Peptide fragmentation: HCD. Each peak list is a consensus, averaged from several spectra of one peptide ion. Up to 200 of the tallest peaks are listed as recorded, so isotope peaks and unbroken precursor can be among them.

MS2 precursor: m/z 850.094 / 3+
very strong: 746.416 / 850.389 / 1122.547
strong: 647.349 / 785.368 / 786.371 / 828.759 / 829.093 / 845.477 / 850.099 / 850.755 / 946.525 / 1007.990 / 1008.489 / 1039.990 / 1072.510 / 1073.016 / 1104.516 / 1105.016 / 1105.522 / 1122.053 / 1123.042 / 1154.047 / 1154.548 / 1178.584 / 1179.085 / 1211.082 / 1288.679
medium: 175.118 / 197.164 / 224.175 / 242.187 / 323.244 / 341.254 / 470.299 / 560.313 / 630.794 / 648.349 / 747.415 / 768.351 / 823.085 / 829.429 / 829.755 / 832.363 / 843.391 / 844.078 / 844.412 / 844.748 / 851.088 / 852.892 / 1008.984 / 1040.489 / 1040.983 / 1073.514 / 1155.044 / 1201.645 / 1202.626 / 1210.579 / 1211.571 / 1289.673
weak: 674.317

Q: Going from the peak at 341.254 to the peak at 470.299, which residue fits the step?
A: The match is glutamate (E): gap 129.045, residue mass 129.043.

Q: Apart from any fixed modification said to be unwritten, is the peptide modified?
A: Yes, the peptide is modified: oxidation on M10.

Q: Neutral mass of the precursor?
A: Evaluating 3 × (m/z − 1.00728) gives 2547.260 Da.

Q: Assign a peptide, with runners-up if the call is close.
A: {"KLVEGEEGRM(ox)DSPSATVVSAVQSR": "99%"}

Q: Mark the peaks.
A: [(175.118, "y_1"), (224.175, "b_2-H2O"), (242.187, "b_2"), (323.244, "b_3-H2O"), (341.254, "b_3"), (470.299, "b_4"), (560.313, "y_5"), (630.794, "b_11^2"), (647.349, "y_6"), (648.349, "y_6 isotope"), (674.317, "b_12^2"), (746.416, "y_7"), (747.415, "y_7 isotope"), (828.759, "precursor-CH4SO^3"), (829.093, "precursor-CH4SO^3 isotope"), (829.429, "precursor-CH4SO^3 2nd isotope"), (829.755, "precursor-CH4SO^3 3rd isotope"), (843.391, "b_16-H2O^2"), (844.078, "precursor-H2O^3"), (844.412, "precursor-NH3^3"), (844.748, "precursor-NH3^3 isotope"), (845.477, "y_8"), (850.099, "precursor^3"), (946.525, "y_9"), (1007.990, "y_20-CH4SO^2"), (1008.489, "y_20-CH4SO^2 isotope"), (1008.984, "y_20-CH4SO^2 2nd isotope"), (1039.990, "y_20^2"), (1040.489, "y_20^2 isotope"), (1040.983, "y_20^2 2nd isotope"), (1072.510, "y_21-CH4SO^2"), (1073.016, "y_21-CH4SO^2 isotope"), (1073.514, "y_21-CH4SO^2 2nd isotope"), (1104.516, "y_21^2"), (1105.016, "y_21^2 isotope"), (1105.522, "y_21^2 2nd isotope"), (1122.053, "y_22-CH4SO^2"), (1122.547, "y_22-CH4SO^2 isotope"), (1123.042, "y_22-CH4SO^2 2nd isotope"), (1154.047, "y_22^2"), (1154.548, "y_22^2 isotope"), (1155.044, "y_22^2 2nd isotope"), (1178.584, "b_23-H2O^2"), (1179.085, "b_23-H2O^2 isotope"), (1201.645, "y_12"), (1210.579, "y_23^2"), (1211.082, "y_23^2 isotope"), (1211.571, "y_23^2 2nd isotope"), (1288.679, "y_13"), (1289.673, "y_13 isotope")]

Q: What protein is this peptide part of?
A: Keratin, type II cytoskeletal 80 (KRT80, Q6KB66), residues 385 to 408.